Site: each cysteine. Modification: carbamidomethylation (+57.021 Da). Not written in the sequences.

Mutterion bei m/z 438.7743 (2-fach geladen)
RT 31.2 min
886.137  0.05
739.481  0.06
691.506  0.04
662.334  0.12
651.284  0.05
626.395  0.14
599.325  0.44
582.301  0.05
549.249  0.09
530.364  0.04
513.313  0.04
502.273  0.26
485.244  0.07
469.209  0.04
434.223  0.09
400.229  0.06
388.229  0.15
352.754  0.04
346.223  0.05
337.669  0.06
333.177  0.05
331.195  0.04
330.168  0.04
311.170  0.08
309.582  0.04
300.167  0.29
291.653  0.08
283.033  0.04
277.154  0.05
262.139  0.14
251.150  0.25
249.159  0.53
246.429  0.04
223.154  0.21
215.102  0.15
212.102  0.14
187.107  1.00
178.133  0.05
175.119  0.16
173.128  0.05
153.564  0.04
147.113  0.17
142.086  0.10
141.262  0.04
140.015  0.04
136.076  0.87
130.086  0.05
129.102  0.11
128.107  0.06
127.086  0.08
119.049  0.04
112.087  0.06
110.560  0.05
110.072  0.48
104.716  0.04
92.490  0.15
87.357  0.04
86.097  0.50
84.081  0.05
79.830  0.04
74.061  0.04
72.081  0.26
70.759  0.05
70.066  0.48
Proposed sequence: HLLLPQR (0.99)
Elemental formula: C40H69N13O9
Theoretical neutral mass: 875.5341 Da
Error: -0.1 ppm
Backbone bonds with an ion: 5 of 6
Protein match: allantoinase (zgc:103559, A0A671VRV0)
Residues: 459-465
Protein's organism: Sparus aurata
Stretches of unproven order: P5-Q6
Peak identities:
70.066 → Imm-P
86.097 → Imm-L/I
110.072 → Imm-H
112.087 → Imm-R-NH3
175.119 → y1
223.154 → a2
251.150 → b2
346.223 → b3-H2O
400.229 → y3
513.313 → y4
626.395 → y5
739.481 → y6

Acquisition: Sample species: Sparus aurata. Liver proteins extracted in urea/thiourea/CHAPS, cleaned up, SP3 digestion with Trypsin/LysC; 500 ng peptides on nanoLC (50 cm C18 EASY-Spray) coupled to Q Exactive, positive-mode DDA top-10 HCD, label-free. Protein cleavage by trypsin. Analysis was carried out on Q Exactive.